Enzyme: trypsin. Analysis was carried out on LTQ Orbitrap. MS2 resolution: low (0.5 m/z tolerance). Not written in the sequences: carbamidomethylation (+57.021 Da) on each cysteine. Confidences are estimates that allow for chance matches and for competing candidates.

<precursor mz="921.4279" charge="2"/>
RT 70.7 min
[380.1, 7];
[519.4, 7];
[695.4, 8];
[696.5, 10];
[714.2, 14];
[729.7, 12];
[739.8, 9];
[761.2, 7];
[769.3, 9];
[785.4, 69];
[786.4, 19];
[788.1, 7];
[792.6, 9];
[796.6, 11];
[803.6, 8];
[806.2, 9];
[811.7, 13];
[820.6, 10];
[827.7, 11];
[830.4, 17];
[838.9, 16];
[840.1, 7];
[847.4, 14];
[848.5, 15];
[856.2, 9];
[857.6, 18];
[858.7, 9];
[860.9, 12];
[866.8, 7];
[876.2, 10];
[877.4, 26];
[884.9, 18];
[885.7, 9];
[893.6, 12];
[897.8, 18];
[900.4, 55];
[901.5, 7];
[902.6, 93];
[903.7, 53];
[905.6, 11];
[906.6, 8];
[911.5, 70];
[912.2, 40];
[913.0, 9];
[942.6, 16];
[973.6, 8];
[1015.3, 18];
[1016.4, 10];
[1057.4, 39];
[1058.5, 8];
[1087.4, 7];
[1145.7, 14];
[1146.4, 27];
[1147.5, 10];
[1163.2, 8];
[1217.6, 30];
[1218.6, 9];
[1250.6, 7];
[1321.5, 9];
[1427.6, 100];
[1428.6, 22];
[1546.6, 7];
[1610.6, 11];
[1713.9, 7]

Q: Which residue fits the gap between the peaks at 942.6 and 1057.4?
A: With a residue mass of 115.0, aspartate (D) matches the gap of 114.8.

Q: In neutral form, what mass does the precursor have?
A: A neutral mass of 1840.841 Da follows from (m/z − 1.00728) × 2.

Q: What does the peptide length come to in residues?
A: A total of 16 residues.

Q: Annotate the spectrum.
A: 785.4 y6 | 900.4 y7 | 1015.3 y8 | 1146.4 y9 | 1217.6 y10 | 1427.6 y12 | 714.2 y12 2+ | 1713.9 y15 | 857.6 y15 2+ | 696.5 b7 | 827.7 b8 | 942.6 b9 | 1057.4 b10 | 1610.6 b14 | 848.5 y15-H2O 2+ | 786.4 y6 iso1 | 901.5 y7 iso1 | 1016.4 y8 iso1 | 1058.5 b10 iso1 | 1147.5 y9 iso1 | 1218.6 y10 iso1 | 1428.6 y12 iso1

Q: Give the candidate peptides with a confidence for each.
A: {"KGTQPLAMDDYFNEGR": 0.99}

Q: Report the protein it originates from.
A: GRASP65 homolog protein 1 (GRH1, Q04410), residues 331 to 346.

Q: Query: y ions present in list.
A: y6, y7, y8, y9, y10, y12 and y15.